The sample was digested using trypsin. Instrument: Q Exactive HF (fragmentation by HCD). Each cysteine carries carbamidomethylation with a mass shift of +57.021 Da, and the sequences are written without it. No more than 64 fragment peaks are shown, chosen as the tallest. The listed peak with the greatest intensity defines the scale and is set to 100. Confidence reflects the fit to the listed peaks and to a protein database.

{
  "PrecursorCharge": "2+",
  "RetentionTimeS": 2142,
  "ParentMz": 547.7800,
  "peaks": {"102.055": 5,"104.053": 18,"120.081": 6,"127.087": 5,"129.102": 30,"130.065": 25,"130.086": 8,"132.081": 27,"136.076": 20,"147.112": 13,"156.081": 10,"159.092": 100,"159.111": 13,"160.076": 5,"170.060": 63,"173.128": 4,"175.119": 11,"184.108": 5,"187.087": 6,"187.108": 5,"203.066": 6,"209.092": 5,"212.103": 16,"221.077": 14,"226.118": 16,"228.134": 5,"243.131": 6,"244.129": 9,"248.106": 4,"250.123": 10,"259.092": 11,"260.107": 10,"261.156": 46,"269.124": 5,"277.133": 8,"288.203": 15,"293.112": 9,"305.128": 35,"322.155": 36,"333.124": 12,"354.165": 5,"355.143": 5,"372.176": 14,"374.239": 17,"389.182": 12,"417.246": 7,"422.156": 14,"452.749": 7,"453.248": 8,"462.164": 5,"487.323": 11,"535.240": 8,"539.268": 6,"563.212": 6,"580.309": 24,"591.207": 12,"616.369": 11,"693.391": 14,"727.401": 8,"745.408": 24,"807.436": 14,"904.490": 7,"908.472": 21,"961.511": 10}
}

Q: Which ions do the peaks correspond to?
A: 102.055 = Imm-E; 129.102 = y1-H2O; 130.086 = y1-NH3; 136.076 = Imm-Y; 147.112 = y1; 159.092 = Imm-W; 244.129 = y2-NH3; 261.156 = y2; 322.155 = a2; 354.165 = internal EEL-H2O; 372.176 = internal EEL; 374.239 = y3; 422.156 = internal YEE; 487.323 = y4; 535.240 = internal YEEL; 539.268 = precursor-NH3(2+); 616.369 = y5; 727.401 = y6-H2O; 745.408 = y6; 908.472 = y7

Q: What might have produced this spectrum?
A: WYEELINK
Confidence: confident

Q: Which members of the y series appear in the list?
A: y1, y2, y3, y4, y5, y6 and y7.

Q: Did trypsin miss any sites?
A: Zero missed sites.

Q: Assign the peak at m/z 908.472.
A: That peak, m/z 908.472, is y7: the last 7 residues (YEELINK), charge 1+.